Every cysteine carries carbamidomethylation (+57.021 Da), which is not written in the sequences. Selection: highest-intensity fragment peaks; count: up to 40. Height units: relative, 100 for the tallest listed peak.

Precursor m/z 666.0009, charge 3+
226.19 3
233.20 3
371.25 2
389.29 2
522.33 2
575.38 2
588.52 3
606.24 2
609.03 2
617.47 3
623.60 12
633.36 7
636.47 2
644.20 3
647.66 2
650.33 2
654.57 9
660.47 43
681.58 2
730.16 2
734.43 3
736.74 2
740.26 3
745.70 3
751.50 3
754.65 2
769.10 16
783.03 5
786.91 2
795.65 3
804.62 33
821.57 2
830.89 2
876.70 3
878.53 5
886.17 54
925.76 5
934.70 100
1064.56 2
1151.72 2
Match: KPYAGGDRSSVGSTGSVASGR, probability 0.99
PTMs: none
Formula: C81H134N28O31
Calculated mass: 1994.9770 Da
Matched intensity: 84%
Backbone bonds with an ion: 12 of 20
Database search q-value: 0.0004
Neutral mass: 1994.981 Da
Order taken from the database: G5-D7, S10-V11, G15-S16, V17-R21
Matched peaks: 226.19 is b2 | 371.25 is b3-H2O | 389.29 is b3 | 588.52 is b12++ | 623.60 is y20+++ or b13-NH3++ | 633.36 is y7 | 654.57 is y14++ | 660.47 is prec-H2O+++ | 734.43 is y8 | 754.65 is b16++ | 769.10 is y17++ | 804.62 is y18++ | 821.57 is y9 | 878.53 is y10 | 886.17 is y19++ | 934.70 is y20++ | 1064.56 is y12 | 1151.72 is y13

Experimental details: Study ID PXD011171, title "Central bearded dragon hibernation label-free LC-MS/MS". The sample originates from Pogona vitticeps. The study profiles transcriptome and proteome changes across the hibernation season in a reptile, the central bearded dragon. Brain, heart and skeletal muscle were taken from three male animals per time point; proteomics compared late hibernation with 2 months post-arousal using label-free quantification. Protein cleavage by trypsin. Data were collected on Orbitrap Fusion Lumos. MS2 resolution: low (0.5 m/z tolerance).